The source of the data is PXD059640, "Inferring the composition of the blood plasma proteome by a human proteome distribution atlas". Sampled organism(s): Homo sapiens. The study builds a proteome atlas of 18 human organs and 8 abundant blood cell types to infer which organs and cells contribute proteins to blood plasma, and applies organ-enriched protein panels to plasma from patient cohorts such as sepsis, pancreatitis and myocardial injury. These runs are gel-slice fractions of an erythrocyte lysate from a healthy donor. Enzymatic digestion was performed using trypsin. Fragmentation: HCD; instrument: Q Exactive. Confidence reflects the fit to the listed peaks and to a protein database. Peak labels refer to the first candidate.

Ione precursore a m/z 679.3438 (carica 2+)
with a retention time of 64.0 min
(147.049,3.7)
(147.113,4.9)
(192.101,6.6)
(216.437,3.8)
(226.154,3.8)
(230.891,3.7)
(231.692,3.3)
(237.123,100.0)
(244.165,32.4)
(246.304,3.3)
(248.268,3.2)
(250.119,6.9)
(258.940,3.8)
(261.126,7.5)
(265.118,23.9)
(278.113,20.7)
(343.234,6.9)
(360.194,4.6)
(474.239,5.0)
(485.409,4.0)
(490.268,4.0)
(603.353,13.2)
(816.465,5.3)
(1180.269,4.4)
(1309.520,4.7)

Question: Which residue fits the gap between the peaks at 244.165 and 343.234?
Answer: The gap equals 99.069 and corresponds to valine (V), which has a residue mass of 99.068.

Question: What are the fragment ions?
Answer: 237.123 -> a2 | 244.165 -> y2 | 265.118 -> b2 | 278.113 -> int YN | 603.353 -> y5 | 261.126 -> int LM(ox) | 343.234 -> y3 | 250.119 -> int YN-CO | 816.465 -> y7 | 474.239 -> int NVLM(ox) | 147.113 -> y1 | 360.194 -> int VLM(ox) | 490.268 -> y4 | 226.154 -> y2-H2O

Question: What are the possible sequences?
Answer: {"TYNYNVLM(ox)VPK": "99%"}

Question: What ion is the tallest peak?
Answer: m/z 237.123, ion a2, the first 2 residues (TY), charge 1+, minus CO.

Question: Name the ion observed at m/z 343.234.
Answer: m/z 343.234 represents y3, namely the last 3 residues (VPK), charge 1+.